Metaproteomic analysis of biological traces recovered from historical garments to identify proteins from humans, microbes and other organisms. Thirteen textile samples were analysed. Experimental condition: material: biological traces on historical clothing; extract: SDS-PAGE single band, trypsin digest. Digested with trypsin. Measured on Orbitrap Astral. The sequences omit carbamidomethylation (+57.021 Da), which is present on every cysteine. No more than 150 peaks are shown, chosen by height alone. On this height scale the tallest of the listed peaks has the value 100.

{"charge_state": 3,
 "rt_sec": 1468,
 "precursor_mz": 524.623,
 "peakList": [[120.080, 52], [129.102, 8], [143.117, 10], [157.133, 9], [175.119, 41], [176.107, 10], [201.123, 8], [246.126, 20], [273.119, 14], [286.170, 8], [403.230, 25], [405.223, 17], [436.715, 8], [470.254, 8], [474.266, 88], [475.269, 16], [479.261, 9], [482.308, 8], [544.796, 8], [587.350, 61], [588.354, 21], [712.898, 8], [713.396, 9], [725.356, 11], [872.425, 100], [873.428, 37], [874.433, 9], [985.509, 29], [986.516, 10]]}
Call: FTRPPTGDILAIDR (99%)
Molecular formula: C70H114N20O21
Calculated monoisotopic mass: 1570.8467 Da
Matched intensity: 82%
Bond coverage: 7 of 13
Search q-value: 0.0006
Explained peaks:
872.425 b8
474.266 y4
587.350 y5
120.080 imm(F)
175.119 y1
873.428 b8 isotope
985.509 b9
403.230 y3
588.354 y5 isotope
405.223 b3
475.269 y4 isotope
273.119 y2-NH3
986.516 b9 isotope
713.396 y13++ isotope
874.433 b8 2nd isotope
436.715 b8++
712.898 y13++